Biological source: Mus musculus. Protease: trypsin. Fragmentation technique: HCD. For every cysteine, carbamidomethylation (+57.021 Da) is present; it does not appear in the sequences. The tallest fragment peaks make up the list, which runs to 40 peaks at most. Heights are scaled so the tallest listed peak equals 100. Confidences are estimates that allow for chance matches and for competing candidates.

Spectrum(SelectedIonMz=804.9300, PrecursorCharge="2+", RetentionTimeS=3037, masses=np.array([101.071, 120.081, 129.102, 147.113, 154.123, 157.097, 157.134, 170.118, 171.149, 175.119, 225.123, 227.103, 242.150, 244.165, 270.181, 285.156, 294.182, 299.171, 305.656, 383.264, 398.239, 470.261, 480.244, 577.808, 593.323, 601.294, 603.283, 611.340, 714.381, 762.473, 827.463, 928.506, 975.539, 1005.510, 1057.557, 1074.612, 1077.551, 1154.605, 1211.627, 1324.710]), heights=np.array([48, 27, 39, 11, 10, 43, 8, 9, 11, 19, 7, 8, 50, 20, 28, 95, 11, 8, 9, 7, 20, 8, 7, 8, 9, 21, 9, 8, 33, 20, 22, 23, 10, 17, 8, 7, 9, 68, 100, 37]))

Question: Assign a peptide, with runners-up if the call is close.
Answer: [Carbamyl]-LQLGPETLLQDNPK
Assignment confidence: 85%
Alternative assignments: other - 15%

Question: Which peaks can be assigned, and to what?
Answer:
- 101.071: imm(Q)
- 129.102: a1
- 147.113: y1
- 157.097: b1
- 227.103: internal PE
- 242.150: internal QL
- 244.165: y2
- 285.156: b2
- 299.171: internal QLG
- 398.239: b3
- 470.261: internal LLQD
- 577.808: y10++
- 601.294: y5
- 714.381: y6
- 827.463: y7
- 928.506: y8
- 1057.557: y9
- 1154.605: y10
- 1211.627: y11
- 1324.710: y12

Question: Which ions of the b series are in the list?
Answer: b1, b2 and b3.

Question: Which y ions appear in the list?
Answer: y1, y2, y5, y6, y7, y8, y9, y10, y11 and y12.

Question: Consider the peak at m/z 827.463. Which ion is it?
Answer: The identity of the m/z 827.463 peak is y7: the last 7 residues (LLQDNPK), charge 1+.

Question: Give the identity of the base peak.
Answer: m/z 1211.627, ion y11, the last 11 residues (GPETLLQDNPK), charge 1+.